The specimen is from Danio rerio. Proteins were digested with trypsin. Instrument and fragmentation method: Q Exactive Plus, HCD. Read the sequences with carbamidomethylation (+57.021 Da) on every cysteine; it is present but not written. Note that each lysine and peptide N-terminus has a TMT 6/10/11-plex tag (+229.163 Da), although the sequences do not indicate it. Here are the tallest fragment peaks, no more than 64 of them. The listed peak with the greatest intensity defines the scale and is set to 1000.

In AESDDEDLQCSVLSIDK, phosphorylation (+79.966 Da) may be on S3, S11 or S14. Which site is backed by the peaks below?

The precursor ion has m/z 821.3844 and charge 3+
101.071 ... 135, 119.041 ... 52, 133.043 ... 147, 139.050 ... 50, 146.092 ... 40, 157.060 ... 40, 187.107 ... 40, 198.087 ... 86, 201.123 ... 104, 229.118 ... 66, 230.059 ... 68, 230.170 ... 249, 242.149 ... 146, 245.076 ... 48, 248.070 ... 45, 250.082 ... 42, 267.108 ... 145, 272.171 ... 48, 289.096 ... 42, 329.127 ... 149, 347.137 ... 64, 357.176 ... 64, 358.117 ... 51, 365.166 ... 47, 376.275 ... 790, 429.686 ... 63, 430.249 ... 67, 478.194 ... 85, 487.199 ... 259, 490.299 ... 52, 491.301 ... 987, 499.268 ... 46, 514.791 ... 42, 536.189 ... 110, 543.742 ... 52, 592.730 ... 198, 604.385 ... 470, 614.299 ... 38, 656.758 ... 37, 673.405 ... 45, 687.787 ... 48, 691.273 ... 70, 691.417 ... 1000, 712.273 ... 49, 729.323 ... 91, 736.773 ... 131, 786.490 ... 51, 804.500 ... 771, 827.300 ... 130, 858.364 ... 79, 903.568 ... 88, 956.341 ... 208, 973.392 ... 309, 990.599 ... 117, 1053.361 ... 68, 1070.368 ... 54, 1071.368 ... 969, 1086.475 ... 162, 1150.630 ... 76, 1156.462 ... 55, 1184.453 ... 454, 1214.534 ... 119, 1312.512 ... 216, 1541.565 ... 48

The assignment to S3 agrees with b7 at 1071.368, b8 at 1184.453 and b9 at 1312.512, while the assignment to S11 does not. Supporting ion data: y4 at 691.417, y5 at 804.500 and b7 at 1071.368. Fit: S3, not S14. The peptide is AES[+79.9663]DDEDLQCSVLSIDK, with the modification on S3.

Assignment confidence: 0.99
What each peak is:
* 101.071 = immonium Q
* 133.043 = immonium C(cam)
* 187.107 = SV internal
* 201.123 = LS internal
* 229.118 = DL internal
* 230.059 = CS-H2O internal
* 230.170 = cleaved tag
* 242.149 = LQ internal
* 245.076 = DE internal
* 248.070 = CS internal
* 289.096 = QC internal
* 329.127 = CSV-H2O internal
* 347.137 = CSV internal
* 357.176 = DLQ internal
* 376.275 = y1
* 430.249 = b2
* 491.301 = y2
* 499.268 = b3-H3PO4
* 604.385 = y3
* 614.299 = b4-H3PO4
* 673.405 = y4-H2O
* 691.417 = y4
* 712.273 = b4
* 729.323 = b5-H3PO4
* 786.490 = y5-H2O
* 804.500 = y5
* 827.300 = b5
* 858.364 = b6-H3PO4
* 903.568 = y6
* 956.341 = b6
* 973.392 = b7-H3PO4
* 990.599 = y7
* 1053.361 = b7-H2O
* 1071.368 = b7
* 1086.475 = b8-H3PO4
* 1150.630 = y8
* 1156.462 = a8
* 1184.453 = b8
* 1214.534 = b9-H3PO4
* 1312.512 = b9
* 1541.565 = b11-H2O